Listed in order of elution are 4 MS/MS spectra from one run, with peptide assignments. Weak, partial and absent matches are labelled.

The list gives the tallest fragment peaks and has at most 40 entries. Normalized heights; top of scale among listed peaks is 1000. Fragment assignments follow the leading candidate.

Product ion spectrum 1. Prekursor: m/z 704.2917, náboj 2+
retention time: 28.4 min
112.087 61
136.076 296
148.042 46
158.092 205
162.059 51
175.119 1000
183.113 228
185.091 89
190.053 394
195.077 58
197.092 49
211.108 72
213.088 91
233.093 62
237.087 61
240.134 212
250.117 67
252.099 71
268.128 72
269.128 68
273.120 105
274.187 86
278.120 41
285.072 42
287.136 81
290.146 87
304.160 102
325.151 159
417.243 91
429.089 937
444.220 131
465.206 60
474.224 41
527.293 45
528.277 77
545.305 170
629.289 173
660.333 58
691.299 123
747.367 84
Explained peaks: nothing assigned
Proposed peptides: none found

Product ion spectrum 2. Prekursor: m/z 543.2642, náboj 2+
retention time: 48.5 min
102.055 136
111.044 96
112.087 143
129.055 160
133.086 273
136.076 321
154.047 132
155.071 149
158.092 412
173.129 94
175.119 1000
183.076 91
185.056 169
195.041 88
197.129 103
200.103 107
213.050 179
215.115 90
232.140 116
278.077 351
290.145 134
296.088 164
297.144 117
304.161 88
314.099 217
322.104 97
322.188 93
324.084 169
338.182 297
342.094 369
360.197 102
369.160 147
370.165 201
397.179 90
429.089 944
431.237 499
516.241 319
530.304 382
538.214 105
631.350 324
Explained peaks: nothing assigned
Proposed peptides: no confident match

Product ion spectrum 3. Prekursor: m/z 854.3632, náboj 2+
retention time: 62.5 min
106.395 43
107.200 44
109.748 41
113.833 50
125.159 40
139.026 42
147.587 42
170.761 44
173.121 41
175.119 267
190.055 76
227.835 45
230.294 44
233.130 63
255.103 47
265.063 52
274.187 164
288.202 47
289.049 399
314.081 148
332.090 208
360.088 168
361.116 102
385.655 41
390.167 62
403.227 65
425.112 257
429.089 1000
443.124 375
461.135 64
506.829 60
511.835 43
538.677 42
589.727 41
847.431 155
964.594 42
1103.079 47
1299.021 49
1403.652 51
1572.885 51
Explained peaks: nothing assigned
Proposed peptides: unknown

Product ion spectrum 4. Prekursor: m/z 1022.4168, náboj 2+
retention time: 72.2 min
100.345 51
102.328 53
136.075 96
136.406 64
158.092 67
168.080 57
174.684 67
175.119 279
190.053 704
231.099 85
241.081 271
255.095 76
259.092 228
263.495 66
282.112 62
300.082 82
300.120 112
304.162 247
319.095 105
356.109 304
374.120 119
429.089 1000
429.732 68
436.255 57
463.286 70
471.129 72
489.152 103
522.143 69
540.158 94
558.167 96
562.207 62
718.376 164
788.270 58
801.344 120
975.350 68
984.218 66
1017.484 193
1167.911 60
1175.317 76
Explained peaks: 175.12: y1; 304.16: y2; 718.38: y6; 1017.48: y9; 190.05: b1; 319.10: b2; 158.09: y1-17; 300.12: PSD internal; 356.11: EED-18 internal; 374.12: EED internal; 136.08: immonium Y
Proposed peptides:
  (+42.01)-M(+15.99)EEDDSYVPSDLTAEER | 65%

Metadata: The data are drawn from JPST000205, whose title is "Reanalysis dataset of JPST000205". Organism of origin: Homo sapiens. Quantitative proteomics comparing a metastatic clone of the colorectal cancer cell line HCT116 with its non-metastatic parent clone. Samples were iTRAQ 4-plex labelled (metastatic: 116/117. The sample: strain: HCT116; material: cells; health: colorectal cancer; itraq mix: metastatic clone (116, 117) vs non-metastatic parent clone (114, 115). Digested with trypsin. These spectra were measured on LTQ Orbitrap Velos.